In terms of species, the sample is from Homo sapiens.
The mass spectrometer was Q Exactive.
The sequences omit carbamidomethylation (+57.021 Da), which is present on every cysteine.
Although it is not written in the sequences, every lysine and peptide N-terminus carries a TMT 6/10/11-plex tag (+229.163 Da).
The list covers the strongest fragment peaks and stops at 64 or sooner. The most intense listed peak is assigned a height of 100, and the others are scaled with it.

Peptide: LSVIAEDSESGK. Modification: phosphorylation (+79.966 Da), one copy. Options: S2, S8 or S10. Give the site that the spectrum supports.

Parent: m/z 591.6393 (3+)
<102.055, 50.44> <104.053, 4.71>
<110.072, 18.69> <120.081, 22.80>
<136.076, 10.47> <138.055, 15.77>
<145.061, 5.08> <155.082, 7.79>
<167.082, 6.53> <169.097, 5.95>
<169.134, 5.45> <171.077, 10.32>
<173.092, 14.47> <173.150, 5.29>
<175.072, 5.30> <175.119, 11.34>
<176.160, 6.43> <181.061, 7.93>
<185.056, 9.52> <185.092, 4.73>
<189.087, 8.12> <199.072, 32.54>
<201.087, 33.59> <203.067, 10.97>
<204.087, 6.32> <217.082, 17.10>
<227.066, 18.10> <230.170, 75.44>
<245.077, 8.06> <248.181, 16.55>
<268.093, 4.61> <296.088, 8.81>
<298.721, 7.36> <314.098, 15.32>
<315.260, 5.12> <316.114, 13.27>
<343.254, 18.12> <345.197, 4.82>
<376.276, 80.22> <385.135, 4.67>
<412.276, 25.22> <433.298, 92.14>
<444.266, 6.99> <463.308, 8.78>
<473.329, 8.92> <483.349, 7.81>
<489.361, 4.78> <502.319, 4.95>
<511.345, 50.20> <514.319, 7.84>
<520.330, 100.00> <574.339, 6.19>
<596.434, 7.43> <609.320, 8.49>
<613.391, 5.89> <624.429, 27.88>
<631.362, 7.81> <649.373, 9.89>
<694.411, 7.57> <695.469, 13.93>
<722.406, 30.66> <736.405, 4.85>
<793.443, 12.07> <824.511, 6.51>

The fragment evidence, b3+ at 609.320, b4+ at 722.406 and b5+ at 793.443, agrees with S2 but not with S8. y3+ at 520.330, b4+ at 722.406 and b5+ at 793.443: consistent with S2, not with S10. The modification is located at S2, i.e. LS[Phospho]VIAEDSESGK.

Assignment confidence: 0.99
Interpreted peaks:
| m/z | ion |
|---|---|
| 520.330 | y3+ |
| 433.298 | y2+ |
| 376.276 | y1+ |
| 230.170 | tag ion |
| 102.055 | imm. E |
| 511.345 | b3-H3PO4+ |
| 201.087 | internal AE |
| 199.072 | internal SE-H2O |
| 722.406 | b4+ |
| 624.429 | b4-H3PO4+ |
| 412.276 | b2-H3PO4+ |
| 343.254 | b1+ |
| 227.066 | internal ED-H2O |
| 217.082 | internal SE |
| 173.092 | internal AE-CO |
| 695.469 | b5-H3PO4+ |
| 316.114 | internal AED |
| 793.443 | b5+ |
| 203.067 | internal DS |
| 649.373 | y4+ |
| 185.056 | internal DS-H2O |
| 609.320 | b3+ |
| 189.087 | internal SE-CO |
| 245.077 | internal ED |
| 631.362 | y4-H2O+ |
| 694.411 | a4+ |
| 824.511 | b6-H3PO4+ |
| 175.072 | internal DS-CO |
| 315.260 | a1+ |
| 145.061 | internal SG |
| 502.319 | y3-H2O+ |
| 736.405 | y5+ |